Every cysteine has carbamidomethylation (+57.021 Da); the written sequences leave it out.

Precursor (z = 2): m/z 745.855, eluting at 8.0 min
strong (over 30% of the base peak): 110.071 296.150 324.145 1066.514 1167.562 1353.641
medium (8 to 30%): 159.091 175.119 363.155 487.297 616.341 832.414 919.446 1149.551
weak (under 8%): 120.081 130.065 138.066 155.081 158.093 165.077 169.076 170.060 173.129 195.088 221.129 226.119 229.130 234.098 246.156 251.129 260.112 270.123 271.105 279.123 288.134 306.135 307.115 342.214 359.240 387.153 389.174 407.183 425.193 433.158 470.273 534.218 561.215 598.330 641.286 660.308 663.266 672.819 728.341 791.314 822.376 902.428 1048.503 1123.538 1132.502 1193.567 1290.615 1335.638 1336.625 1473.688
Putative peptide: HWTFSSEEQLAR
Reliability: 99%
Theoretical neutral mass: 1489.6950 Da; Share of listed intensity explained: 85%; Bonds covered: 10 of 11; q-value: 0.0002; Measured neutral mass: 1489.695 Da; Stretches of unproven order: S6-E7
Peak identities: 110.071 -> imm. H, 120.081 -> imm. F, 158.093 -> y1-NH3, 159.091 -> imm. W, 175.119 -> y1, 229.130 -> y2-NH3, 246.156 -> y2, 270.123 -> internal WT-H2O, 288.134 -> internal WT, 296.150 -> a2, 306.135 -> b2-H2O, 324.145 -> b2, 342.214 -> y3-NH3, 359.240 -> y3, 387.153 -> internal EEQ, 407.183 -> b3-H2O, 425.193 -> b3, 433.158 -> internal SSEE, 470.273 -> y4-NH3, 487.297 -> y4, 598.330 -> y5-H2O, 616.341 -> y5, 641.286 -> b5-H2O, 832.414 -> y7, 902.428 -> y8-NH3, 919.446 -> y8, 1048.503 -> y9-H2O, 1066.514 -> y9, 1149.551 -> y10-H2O, 1167.562 -> y10, 1335.638 -> y11-H2O, 1336.625 -> y11-NH3, 1353.641 -> y11

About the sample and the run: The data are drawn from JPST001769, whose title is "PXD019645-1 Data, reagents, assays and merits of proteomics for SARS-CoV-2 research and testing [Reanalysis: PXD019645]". Protease for the digest: trypsin. Source instrument: Orbitrap Fusion Lumos.